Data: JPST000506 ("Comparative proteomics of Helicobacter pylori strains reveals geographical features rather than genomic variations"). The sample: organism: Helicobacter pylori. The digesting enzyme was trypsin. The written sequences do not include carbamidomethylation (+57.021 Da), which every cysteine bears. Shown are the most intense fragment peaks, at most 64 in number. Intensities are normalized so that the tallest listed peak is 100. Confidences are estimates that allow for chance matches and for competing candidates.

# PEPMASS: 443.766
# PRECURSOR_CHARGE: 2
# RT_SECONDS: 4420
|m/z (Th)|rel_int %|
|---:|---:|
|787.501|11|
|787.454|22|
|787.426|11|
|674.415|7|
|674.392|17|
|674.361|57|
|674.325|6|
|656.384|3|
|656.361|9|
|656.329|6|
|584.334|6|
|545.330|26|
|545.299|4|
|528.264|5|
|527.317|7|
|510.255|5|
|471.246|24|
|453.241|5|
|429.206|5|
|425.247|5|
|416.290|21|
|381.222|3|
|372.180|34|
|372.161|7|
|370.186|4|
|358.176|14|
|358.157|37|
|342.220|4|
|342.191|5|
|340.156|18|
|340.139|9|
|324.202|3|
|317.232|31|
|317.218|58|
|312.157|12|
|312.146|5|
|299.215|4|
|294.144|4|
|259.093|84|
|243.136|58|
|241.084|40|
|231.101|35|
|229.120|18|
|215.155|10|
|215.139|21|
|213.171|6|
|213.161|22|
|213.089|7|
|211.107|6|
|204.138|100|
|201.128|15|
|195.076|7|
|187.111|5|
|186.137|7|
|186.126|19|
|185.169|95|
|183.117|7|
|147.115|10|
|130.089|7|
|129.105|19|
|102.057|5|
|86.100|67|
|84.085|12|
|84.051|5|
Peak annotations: 147.115: y_1 | 186.126: y_2-H2O | 187.111: y_2-NH3 | 204.138: y_2 | 213.161: b_2 | 317.218: y_3 | 372.180: internal LEE | 416.290: y_4 | 453.241: b_4-H2O | 471.246: b_4 | 527.317: y_5-H2O | 545.330: y_5 | 656.361: y_6-H2O | 674.361: y_6 | 787.454: y_7
First choice: VLEEVIGK [firm]
Modified residues: none
Chemical formula: C40H71N9O13
Monoisotopic mass: 885.5171 Da
Matched intensity: 35%
Bond coverage: 7 of 7
From protein: Putative beta-lactamase HcpD (hcpD, O24968)
Protein's organism: Helicobacter pylori
Order not shown by the fragments: none